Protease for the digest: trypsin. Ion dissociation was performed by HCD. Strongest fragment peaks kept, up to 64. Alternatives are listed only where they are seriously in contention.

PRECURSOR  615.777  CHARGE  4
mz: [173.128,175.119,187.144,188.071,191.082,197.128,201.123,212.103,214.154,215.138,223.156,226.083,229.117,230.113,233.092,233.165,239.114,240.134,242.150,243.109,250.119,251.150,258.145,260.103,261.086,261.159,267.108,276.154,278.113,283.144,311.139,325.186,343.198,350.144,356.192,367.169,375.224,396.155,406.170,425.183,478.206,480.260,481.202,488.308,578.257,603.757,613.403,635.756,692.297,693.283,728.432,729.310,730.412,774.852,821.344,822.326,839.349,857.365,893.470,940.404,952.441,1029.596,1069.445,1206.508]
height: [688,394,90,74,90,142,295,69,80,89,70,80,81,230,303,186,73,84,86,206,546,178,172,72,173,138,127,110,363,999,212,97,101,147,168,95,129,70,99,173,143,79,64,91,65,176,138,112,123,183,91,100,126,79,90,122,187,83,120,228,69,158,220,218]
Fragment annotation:
175.119 y1 +R
478.206 y3 +C[Propionamide]E
729.310 y5 +NH
857.365 y6 +Q
635.756 y9^2+ +HEM[Oxidation]
692.297 y10^2+ +L
311.139 b2 +FY
425.183 b3 +N
839.349 y6-H2O
940.404 y7-CH4SO
1069.445 y8-CH4SO
1206.508 y9-CH4SO
603.757 y9-CH4SO^2+
283.144 a2
325.186 int LTQ-H2O
343.198 int LTQ
Top hit: FYNYFLTQLHEM[Oxidation]QNHC[Propionamide]ER
Posterior probability: 35%
Also possible: none
Measured neutral mass: 2459.079 Da